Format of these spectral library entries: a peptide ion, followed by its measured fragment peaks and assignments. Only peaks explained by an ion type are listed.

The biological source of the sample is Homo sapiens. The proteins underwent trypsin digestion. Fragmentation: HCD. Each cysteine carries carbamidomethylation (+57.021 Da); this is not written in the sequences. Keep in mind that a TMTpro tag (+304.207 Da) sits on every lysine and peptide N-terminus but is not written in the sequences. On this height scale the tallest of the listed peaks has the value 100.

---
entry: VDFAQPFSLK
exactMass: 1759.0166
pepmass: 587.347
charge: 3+
peak_list:
  120.081: 97  # imm F
  173.128: 5  # internal SL-CO
  200.103: 7  # internal AQ
  201.123: 3  # internal SL
  207.113: 4  # internal FS-CO
  217.097: 3  # internal FS-H2O
  217.133: 54  # internal PF-CO
  226.119: 6  # internal QP
  235.108: 7  # internal FS
  245.128: 18  # internal PF
  305.215: 16  # intact tag
  314.150: 14  # internal PFS-H2O
  332.161: 16  # internal PFS
  376.289: 7  # a1
  404.284: 23  # b1
  439.278: 3  # y5-H2O 2+
  448.282: 3  # y5 2+
  451.321: 93  # y1
  519.310: 91  # b2
  564.405: 37  # y2
  633.426: 3  # y3-H2O
  638.384: 15  # a3
  651.437: 64  # y3
  666.379: 100  # b3
  709.422: 9  # a4
  737.416: 57  # b4
  780.492: 4  # y4-H2O
  798.506: 16  # y4
  837.477: 10  # a5
  838.482: 10  # a5 13C
  865.475: 39  # b5
  866.477: 39  # b5 13C
  895.559: 19  # y5
  896.562: 21  # y5 13C
Confidence: 0.99

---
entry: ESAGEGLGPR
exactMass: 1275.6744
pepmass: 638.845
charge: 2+
peak_list:
  112.087: 14  # imm R-NH3
  157.108: 6  # y1-H2O
  158.092: 14  # y1-NH3
  175.119: 40  # y1
  244.093: 7  # internal GEG
  255.145: 51  # y2-NH3
  272.172: 16  # y2
  305.216: 17  # intact tag
  312.166: 70  # y3-NH3
  329.195: 16  # y3
  406.263: 14  # a1
  425.250: 8  # y4-NH3
  434.258: 29  # b1
  442.277: 11  # y4
  482.271: 10  # y5-NH3
  499.298: 100  # y5
  521.290: 14  # b2
  592.326: 20  # b3
  629.840: 9  # prec-H2O 2+
  649.346: 20  # b4
  668.335: 6  # y7-NH3
  685.362: 19  # y7
  750.397: 8  # a5
  756.398: 14  # y8
  778.389: 30  # b5
  817.402: 5  # b6-H2O
  826.397: 4  # y9-NH3
  835.411: 59  # b6
  843.430: 75  # y9
  920.498: 15  # a7
  948.495: 22  # b7
  1005.516: 23  # b8
Confidence: 0.99

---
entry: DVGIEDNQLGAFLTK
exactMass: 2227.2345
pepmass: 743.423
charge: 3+
peak_list:
  120.081: 65  # imm F
  143.118: 5  # internal GI-CO
  171.113: 8  # internal GI
  197.128: 6  # internal LT-H2O
  215.139: 5  # internal LT
  227.066: 10  # internal ED-H2O
  230.077: 11  # internal DN
  242.150: 6  # internal QL
  243.108: 9  # internal NQ
  245.076: 9  # internal ED
  276.134: 5  # internal GAF
  305.215: 23  # intact tag
  341.109: 19  # internal EDN-H2O
  358.136: 7  # internal DNQ
  359.118: 9  # internal EDN
  420.242: 24  # b1
  451.321: 77  # y1
  519.310: 17  # b2
  552.367: 86  # y2
  576.331: 67  # b3
  661.420: 13  # a4
  665.451: 35  # y3
  689.415: 100  # b4
  812.521: 20  # y4
  818.458: 41  # b5
  883.561: 5  # y5
  933.484: 27  # b6
  940.578: 19  # y6
  1047.526: 17  # b7
  1158.564: 4  # b8-NH3
  1175.585: 14  # b8
Confidence: 0.90

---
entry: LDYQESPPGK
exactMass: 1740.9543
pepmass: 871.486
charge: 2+
peak_list:
  305.215: 23  # intact tag
  390.304: 7  # a1
  418.299: 14  # b1
  451.320: 28  # y1
  508.343: 6  # y2
  533.325: 44  # b2
  605.394: 30  # y3
  696.389: 15  # b3
  702.446: 100  # y4
  789.478: 19  # y5
  806.431: 5  # b4-H2O
  824.449: 23  # b4
  953.488: 24  # b5
  1012.529: 8  # a6
  1022.505: 8  # b6-H2O
  1040.522: 30  # b6
Confidence: 0.99